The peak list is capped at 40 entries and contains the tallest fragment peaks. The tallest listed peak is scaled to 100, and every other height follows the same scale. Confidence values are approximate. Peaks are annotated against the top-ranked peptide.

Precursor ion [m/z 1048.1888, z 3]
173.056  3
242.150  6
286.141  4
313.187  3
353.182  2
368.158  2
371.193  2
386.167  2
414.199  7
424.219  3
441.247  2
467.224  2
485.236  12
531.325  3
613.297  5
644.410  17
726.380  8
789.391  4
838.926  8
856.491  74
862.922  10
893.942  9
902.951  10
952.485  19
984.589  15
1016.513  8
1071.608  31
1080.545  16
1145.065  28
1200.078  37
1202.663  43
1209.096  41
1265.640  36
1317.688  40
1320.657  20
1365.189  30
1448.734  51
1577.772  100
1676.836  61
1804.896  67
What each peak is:
b1: 173.056
int LQ: 242.150
b2: 286.141
int LQA: 313.187
int LQE-H2O: 353.182
int QEQ-H2O: 368.158
int LQE: 371.193
int QEQ: 386.167
b3: 414.199
int LQAQ: 441.247
b4-H2O: 467.224
b4: 485.236
y5: 531.325
b5: 613.297
y6: 644.410
b6: 726.380
y14 2+: 789.391
y15 2+: 838.926
y8: 856.491
y16-H2O 2+: 893.942
y16 2+: 902.951
y17 2+: 952.485
y9: 984.589
y18 2+: 1016.513
y10: 1071.608
y19 2+: 1080.545
y20 2+: 1145.065
y11: 1202.663
y21 2+: 1209.096
y22 2+: 1265.640
y12: 1317.688
b11-H2O: 1320.657
y24 2+: 1365.189
y13: 1448.734
y14: 1577.772
y15: 1676.836
y16: 1804.896
Sequence: (carb)-ELQAQLQEQQVQVEMDMSKPDLTAALR (0.60)

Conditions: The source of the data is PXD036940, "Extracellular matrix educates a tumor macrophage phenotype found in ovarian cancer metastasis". The sample was sourced from Homo sapiens. The study asks whether the tumor extracellular matrix directly educates tumor-associated macrophage phenotypes in ovarian cancer omental metastasis. Patient metastatic tissues were decellularized, and their ECM composition was profiled by ECM-focused proteomics; these profiles were grouped into ECM composition groups and related to disease score and immune cell counts. Monocytes were then cultured on the decellularized tissues. The sample: clinical group: ovarian cancer metastasis; extract: ECM enrichment, urea solubilization, trypsin digest. Proteolysis was carried out with trypsin. The peptides were measured on Q Exactive.